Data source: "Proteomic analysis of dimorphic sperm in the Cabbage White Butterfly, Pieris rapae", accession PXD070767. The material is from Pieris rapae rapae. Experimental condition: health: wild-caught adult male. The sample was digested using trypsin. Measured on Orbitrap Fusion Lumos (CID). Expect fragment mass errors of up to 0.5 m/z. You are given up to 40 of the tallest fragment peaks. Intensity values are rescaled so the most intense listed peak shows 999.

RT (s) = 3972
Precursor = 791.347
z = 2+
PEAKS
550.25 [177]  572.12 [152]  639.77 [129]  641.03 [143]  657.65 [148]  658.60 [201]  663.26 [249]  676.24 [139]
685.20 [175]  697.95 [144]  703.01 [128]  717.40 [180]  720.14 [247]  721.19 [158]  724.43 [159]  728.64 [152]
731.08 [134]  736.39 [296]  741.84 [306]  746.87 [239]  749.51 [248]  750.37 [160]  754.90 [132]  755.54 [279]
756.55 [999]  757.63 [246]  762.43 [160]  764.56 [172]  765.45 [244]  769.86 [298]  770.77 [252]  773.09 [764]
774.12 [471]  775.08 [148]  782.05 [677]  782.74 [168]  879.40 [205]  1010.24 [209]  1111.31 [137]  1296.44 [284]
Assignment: [Carbamidomethyl]-DIGQTMSEIC[Carbamidomethyl]NEK (0.70)
Observed mass: 1580.679 Da
Ions assigned: y4 = 550.25, y5 = 663.26, y7 = 879.40, y8 = 1010.24, y9 = 1111.31, y11 = 1296.44, b5 = 572.12, b6-H2O = 685.20, precursor-H2O(2+) = 782.05